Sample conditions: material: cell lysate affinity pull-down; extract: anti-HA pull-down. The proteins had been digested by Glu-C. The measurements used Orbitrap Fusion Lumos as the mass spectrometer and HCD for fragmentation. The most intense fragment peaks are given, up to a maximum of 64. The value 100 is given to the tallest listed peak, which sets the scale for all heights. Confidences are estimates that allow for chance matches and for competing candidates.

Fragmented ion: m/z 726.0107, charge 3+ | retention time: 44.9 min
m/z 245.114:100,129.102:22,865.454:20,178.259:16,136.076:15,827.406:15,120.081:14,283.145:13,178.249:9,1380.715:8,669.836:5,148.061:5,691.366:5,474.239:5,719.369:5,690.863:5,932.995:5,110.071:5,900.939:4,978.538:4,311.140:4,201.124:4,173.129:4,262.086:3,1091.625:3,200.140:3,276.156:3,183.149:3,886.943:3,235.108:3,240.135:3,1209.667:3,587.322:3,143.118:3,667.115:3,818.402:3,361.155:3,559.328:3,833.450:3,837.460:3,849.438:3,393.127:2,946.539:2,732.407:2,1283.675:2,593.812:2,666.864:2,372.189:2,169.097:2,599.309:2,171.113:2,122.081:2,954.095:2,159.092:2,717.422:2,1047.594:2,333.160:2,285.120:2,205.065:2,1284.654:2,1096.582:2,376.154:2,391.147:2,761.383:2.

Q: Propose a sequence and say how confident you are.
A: M[+15.9949]TKKQVTLTC[+57.0215]MVTDFMPE (high)

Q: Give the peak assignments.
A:
| m/z | ion |
|---|---|
| 148.061 | y1 |
| 245.114 | y2 |
| 376.154 | y3 |
| 732.407 | b6 |
| 833.450 | b7 |
| 946.539 | b8 |
| 1047.594 | b9 |
| 669.836 | b11^2+ |
| 719.369 | b12^2+ |
| 827.406 | b14^2+ |
| 900.939 | b15^2+ |
| 761.383 | b13-NH3^2+ |
| 818.402 | b14-H2O^2+ |
| 173.129 | VT-CO internal |
| 201.124 | VT internal |
| 262.086 | TC[+57.0215] internal |
| 391.147 | C[+57.0215]MV internal |
| 393.127 | TC[+57.0215]M internal |
| 120.081 | immonium F |

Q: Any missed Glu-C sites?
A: None present.

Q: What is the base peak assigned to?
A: The signal at m/z 245.114 corresponds to y2, namely the last 2 residues (PE), charge 1+.